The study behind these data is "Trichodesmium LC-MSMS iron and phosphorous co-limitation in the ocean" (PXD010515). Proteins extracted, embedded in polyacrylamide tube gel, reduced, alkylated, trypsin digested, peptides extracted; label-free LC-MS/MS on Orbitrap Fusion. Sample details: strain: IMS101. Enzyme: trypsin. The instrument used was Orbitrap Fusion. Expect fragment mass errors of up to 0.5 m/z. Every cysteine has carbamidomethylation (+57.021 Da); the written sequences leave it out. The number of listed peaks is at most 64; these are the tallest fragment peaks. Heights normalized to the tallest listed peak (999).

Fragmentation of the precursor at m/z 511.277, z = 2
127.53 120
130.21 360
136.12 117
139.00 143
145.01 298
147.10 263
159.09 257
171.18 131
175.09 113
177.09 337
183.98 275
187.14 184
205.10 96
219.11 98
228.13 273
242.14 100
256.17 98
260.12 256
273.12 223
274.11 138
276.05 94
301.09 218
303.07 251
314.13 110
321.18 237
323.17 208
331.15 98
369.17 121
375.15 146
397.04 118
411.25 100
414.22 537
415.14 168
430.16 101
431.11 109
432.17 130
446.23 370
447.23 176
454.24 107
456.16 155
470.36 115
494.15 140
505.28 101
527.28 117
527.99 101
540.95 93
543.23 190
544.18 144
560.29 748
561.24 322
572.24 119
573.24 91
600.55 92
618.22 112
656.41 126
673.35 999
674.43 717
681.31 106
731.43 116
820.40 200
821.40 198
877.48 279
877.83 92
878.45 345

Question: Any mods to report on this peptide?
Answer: No modification to report.

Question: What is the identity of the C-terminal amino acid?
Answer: The residue is lysine (K).

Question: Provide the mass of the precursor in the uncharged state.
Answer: The calculation (m/z − 1.00728) × 2 returns 1020.539 Da.

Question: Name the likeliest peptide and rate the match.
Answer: GSGFLNWLK
Confidence in the match: 99%

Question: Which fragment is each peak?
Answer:
m/z 673.35: y5
m/z 560.29: y4
m/z 446.23: y3
m/z 561.24: y4 13C
m/z 145.01: b2
m/z 877.48: y7
m/z 183.98: b3-H2O
m/z 147.10: y1
m/z 159.09: immonium W
m/z 260.12: y2
m/z 820.40: y6
m/z 543.23: y4-NH3
m/z 242.14: y2-H2O
m/z 331.15: b4-H2O

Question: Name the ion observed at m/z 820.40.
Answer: m/z 820.40: y6, the last 6 residues (FLNWLK), charge 1+.